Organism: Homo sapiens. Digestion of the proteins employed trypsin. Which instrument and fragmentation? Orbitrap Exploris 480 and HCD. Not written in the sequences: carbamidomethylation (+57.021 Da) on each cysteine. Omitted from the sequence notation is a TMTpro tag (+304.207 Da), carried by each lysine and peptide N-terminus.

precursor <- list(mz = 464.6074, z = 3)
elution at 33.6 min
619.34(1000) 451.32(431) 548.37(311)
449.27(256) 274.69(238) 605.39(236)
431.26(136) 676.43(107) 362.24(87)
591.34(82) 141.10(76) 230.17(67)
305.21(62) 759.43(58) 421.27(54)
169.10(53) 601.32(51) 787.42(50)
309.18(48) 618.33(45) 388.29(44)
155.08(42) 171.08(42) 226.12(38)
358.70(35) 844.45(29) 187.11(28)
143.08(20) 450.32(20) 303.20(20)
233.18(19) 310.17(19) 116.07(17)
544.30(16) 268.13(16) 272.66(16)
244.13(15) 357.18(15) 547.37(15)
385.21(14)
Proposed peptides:
1) GSP(+15.99)GPAGPK: 0.75
2) something else: 0.25
Measured neutral mass: 1390.800 Da
Fragment annotation: y1 = 451.32 | y2 = 548.37 | y2 2+ = 274.69 | y3 = 605.39 | y3 2+ = 303.20 | y4 = 676.43 | b1 = 362.24 | b2 = 449.27 | b4 = 619.34 | b6 = 787.42 | b7 = 844.45 | b2-H2O = 431.26 | b3-H2O = 544.30 | b4-H2O = 601.32 | a2 = 421.27 | a4 = 591.34 | a6 = 759.43 | int PA-CO = 141.10 | int P(+15.99)G-CO = 143.08 | int GP = 155.08 | int PA = 169.10 | int P(+15.99)G = 171.08 | int GPA = 226.12 | int P(+15.99)GP = 268.13 | intact tag = 305.21